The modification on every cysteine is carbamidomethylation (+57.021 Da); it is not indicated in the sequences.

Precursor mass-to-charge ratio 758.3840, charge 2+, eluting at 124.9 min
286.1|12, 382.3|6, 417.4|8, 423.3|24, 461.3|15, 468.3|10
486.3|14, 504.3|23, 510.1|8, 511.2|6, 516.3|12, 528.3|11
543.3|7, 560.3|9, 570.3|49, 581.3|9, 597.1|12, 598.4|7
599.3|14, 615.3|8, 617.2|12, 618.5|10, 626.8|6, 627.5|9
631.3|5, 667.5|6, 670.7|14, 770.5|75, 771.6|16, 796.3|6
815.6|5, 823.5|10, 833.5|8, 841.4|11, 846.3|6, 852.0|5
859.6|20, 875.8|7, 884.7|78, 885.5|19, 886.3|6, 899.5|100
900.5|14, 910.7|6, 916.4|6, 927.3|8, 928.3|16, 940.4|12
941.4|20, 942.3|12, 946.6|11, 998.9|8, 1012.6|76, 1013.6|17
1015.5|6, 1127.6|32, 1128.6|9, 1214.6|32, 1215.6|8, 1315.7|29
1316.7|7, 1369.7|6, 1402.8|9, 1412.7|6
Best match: LSTSDLEISFFEK, 0.99
Chemical formula: C69H106N14O24; Calculated mass: 1514.7504 Da; Error: +2.0 ppm; Intensity explained: 58%; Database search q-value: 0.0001; Source protein: Exonuclease (B9G79_03680, A0A1Z3ND36); Protein positions: 336-348; Order not shown by the fragments: F11-E12
Peaks accounted for:
| m/z | ion |
|---|---|
| 423.3 | y(3) |
| 570.3 | y(4) |
| 770.5 | y(6) |
| 899.5 | y(7) |
| 1012.6 | y(8) |
| 1127.6 | y(9) |
| 1214.6 | y(10) |
| 1315.7 | y(11) |
| 1402.8 | y(12) |
| 504.3 | b(5) |
| 617.2 | b(6) |
| 859.6 | b(8) |
| 946.6 | b(9) |
| 1369.7 | b(12) |
| 486.3 | b(5)-18 |
| 599.3 | b(6)-18 |
| 841.4 | b(8)-18 |
| 771.6 | y(6)+i |
| 900.5 | y(7)+i |
| 1013.6 | y(8)+i |
| 1128.6 | y(9)+i |
| 1215.6 | y(10)+i |
| 1316.7 | y(11)+i |

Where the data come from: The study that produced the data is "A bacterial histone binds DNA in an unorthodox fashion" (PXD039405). The sample: organism: Bdellovibrio bacteriovorus; material: cells; extract: sucrose gradient top fraction (soluble cytosolic proteins); method: LTQ Orbitrap Velos, CID, 120 min stepped gradient. Proteins were subjected to digestion with trypsin. These are CID spectra. Fragment masses are of low resolution, good to about 0.5 m/z.